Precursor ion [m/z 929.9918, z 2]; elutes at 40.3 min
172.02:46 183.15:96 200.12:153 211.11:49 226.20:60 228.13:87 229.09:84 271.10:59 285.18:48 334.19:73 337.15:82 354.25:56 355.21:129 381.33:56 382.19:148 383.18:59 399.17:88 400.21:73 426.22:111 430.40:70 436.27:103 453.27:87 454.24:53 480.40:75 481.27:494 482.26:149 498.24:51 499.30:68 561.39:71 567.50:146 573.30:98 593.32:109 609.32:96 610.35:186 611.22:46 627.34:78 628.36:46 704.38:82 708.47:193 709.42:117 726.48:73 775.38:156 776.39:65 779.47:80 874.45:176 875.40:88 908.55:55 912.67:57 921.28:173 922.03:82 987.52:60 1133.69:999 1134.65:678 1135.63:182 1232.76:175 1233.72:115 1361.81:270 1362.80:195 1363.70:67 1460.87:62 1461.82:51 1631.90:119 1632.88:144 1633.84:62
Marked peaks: 1133.69: y10, 1134.65: y10 isotope, 481.27: b5-NH3, 1361.81: y12, 1362.80: y12 isotope, 708.47: y6 or b7-H2O, 610.35: b6-NH3, 1232.76: y11, 921.28: precursor-H2O 2+, 200.12: a2, 482.26: b5-NH3 isotope, 382.19: b4-NH3, 567.50: y10 2+, 1632.88: y15 isotope, 1631.90: y15, 1233.72: y11 isotope, 609.32: b6-H2O, 399.17: b4, 228.13: b2, 779.47: y7, 627.34: b6, 480.40: b5-H2O, 726.48: b7, 561.39: y5, 430.40: y4, 1460.87: y13, 381.33: b4-H2O, 908.55: y8, 498.24: b5, 1461.82: y13 isotope, 211.11: b2-NH3, 285.18: b3, 611.22: b6-NH3 isotope
Likeliest peptide: QVGNVEVPQEAFMAVLK
P(correct): 0.99
Runners-up: n/a
Bonds covered: 10 of 16 | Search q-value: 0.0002

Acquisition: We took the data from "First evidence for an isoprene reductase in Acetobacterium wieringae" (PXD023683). The sample: organism: enrichment culture (Acetobacterium wieringae and Comamonas sp.); material: cells; medium: H2/bicarbonate minimal medium; treatment: no isoprene; time: 10 days. Protease used: trypsin. Spectra from Orbitrap Fusion Lumos, fragmentation method HCD. Fragment m/z values are accurate only to about 0.5.